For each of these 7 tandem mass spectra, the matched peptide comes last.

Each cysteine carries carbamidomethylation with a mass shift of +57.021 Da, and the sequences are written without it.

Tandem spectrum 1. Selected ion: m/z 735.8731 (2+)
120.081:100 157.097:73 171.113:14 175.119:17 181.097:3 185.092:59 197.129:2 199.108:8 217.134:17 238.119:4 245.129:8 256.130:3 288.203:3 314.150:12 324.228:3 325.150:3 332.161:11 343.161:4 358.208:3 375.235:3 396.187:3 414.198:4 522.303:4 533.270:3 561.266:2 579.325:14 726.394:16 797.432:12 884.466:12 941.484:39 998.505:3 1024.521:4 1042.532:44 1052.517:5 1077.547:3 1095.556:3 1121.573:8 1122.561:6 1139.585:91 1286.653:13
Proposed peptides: {"SPFPTGSAFGFSLR": "99%"}
Peak assignments:
imm(F): 120.081
a2: 157.097
PT-CO internal: 171.113
y1: 175.119
PT-H2O internal: 181.097
b2: 185.092
PT internal: 199.108
PF-CO internal: 217.134
PTG-H2O internal: 238.119
PF internal: 245.129
PTG internal: 256.130
y2: 288.203
b3-H2O: 314.150
b3: 332.161
PTGS internal: 343.161
y3-NH3: 358.208
y3: 375.235
PTGSA internal: 414.198
y4: 522.303
PTGSAF internal: 561.266
y5: 579.325
y6: 726.394
y7: 797.432
y8: 884.466
y9: 941.484
y10-H2O: 1024.521
y10: 1042.532
y11-H2O: 1121.573
y11-NH3: 1122.561
y11: 1139.585
y12: 1286.653

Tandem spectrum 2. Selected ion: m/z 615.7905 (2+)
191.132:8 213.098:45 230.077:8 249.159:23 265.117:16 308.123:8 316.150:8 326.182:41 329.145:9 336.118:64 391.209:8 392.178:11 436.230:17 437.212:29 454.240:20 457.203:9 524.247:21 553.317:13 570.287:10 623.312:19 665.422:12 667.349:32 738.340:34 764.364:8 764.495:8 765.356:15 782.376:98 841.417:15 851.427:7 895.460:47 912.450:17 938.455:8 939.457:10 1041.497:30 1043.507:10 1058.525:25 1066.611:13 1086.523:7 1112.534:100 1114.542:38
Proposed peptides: {"[+43.0058]-EYLDNVQLGH": "99%"}
Peak assignments:
y2: 213.098
DN internal: 230.077
a2: 308.123
y3: 326.182
DNV internal: 329.145
b2: 336.118
YLD internal: 392.178
y4-H2O: 436.230
y4-NH3: 437.212
y4: 454.240
DNVQ internal: 457.203
y6: 667.349
y7-H2O: 764.364
y7-NH3: 765.356
y7: 782.376
y8: 895.460
y9-NH3: 1041.497
y9: 1058.525

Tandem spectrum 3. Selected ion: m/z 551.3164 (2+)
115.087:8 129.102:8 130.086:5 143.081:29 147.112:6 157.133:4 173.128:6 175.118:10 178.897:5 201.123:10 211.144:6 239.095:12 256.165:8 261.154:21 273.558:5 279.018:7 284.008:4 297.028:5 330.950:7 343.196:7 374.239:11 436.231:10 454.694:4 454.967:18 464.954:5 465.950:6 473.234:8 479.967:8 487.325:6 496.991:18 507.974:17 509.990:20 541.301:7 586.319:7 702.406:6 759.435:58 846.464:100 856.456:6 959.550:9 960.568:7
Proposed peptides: {"AALSGSQILNK": "99%"}
Peak assignments:
a2: 115.087
y1-H2O: 129.102
y1-NH3: 130.086
b2: 143.081
y1: 147.112
LS-CO internal: 173.128
LS internal: 201.123
b3: 256.165
y2: 261.154
b4: 343.196
y3: 374.239
y4: 487.325
y6: 702.406
y7: 759.435
y8: 846.464
y9: 959.550

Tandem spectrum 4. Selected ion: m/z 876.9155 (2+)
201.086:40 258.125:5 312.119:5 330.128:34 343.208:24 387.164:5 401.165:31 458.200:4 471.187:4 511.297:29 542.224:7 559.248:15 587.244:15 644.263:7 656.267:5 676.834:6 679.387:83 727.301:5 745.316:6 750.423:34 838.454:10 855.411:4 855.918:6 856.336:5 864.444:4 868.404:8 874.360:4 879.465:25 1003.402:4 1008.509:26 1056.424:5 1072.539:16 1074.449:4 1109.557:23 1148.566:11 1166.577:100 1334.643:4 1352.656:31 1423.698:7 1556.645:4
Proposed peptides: {"AEEAWGTEEAPAPAPAR": "99%"}
Peak assignments:
b2: 201.086
AW internal: 258.125
b3-H2O: 312.119
b3: 330.128
y3: 343.208
EAW internal: 387.164
b4: 401.165
y5: 511.297
a5: 559.248
b5: 587.244
b6: 644.263
y13²⁺: 676.834
y7: 679.387
b7-H2O: 727.301
b7: 745.316
y8: 750.423
precursor-NH3²⁺: 868.404
b8: 874.360
y9: 879.465
b9: 1003.402
y10: 1008.509
b10-H2O: 1056.424
y11: 1109.557
y12-H2O: 1148.566
y12: 1166.577
y13-H2O: 1334.643
y13: 1352.656
y14: 1423.698

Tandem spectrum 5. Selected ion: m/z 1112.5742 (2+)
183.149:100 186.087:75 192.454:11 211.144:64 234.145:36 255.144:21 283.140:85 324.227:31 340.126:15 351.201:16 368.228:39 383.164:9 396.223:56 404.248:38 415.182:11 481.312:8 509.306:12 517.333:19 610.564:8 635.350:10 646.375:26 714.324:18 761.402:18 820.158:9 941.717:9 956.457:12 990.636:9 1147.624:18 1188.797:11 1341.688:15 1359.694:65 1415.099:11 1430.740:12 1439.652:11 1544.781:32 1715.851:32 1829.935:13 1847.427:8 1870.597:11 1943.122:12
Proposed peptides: {"ANPIIGNGGAPDTTALDELGLSK": "99%"}
Peak assignments:
PI-CO internal: 183.149
b2: 186.087
PI internal: 211.144
y2: 234.145
a3: 255.144
b3: 283.140
PII internal: 324.227
a4: 368.228
b4: 396.223
y4: 404.248
PDTT internal: 415.182
a5: 481.312
b5: 509.306
y5: 517.333
y6: 646.375
y7: 761.402
y11: 1147.624
y13-H2O: 1341.688
y13: 1359.694
y14: 1430.740
y16: 1544.781
y18: 1715.851

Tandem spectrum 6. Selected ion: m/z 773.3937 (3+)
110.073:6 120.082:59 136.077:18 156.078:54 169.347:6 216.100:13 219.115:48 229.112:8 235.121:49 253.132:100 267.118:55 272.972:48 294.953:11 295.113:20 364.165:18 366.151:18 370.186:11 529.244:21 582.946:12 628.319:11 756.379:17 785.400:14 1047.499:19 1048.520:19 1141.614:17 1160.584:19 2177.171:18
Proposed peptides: {"YMALIQHSTIIGFSQVFEPH": "90%"}
Peak assignments:
imm(H): 110.073
imm(F): 120.082
imm(Y): 136.077
y1: 156.078
SQ internal: 216.100
y2-H2O: 235.121
y2: 253.132
a2: 267.118
b2: 295.113
y3-H2O: 364.165
b3: 366.151
y4: 529.244
y5: 628.319
y6: 756.379
y9: 1047.499
y10: 1160.584

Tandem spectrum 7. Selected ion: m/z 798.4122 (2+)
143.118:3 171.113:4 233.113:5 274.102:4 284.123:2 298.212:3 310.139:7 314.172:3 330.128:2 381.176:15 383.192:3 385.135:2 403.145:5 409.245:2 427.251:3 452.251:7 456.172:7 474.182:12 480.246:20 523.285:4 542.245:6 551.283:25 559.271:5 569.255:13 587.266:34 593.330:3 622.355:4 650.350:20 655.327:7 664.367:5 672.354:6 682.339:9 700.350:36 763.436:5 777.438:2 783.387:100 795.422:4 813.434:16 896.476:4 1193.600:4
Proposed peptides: {"SGEEALIIPPDAVAVD": "99%"}
Peak assignments:
AV-CO internal: 143.118
AV internal: 171.113
y2: 233.113
b3: 274.102
PDA internal: 284.123
ALI internal: 298.212
PPD internal: 310.139
EAL internal: 314.172
EEA internal: 330.128
PPDA internal: 381.176
PDAV internal: 383.192
b4-H2O: 385.135
b4: 403.145
EALI internal: 427.251
b5-H2O: 456.172
b5: 474.182
PPDAV internal: 480.246
PPDAVA internal: 551.283
a6: 559.271
b6-H2O: 569.255
b6: 587.266
a7: 672.354
b7-H2O: 682.339
b7: 700.350
y8: 783.387
b8-H2O: 795.422
b8: 813.434
y9: 896.476
b12: 1193.600

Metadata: In terms of species, the sample is from Homo sapiens. Fragmented by HCD.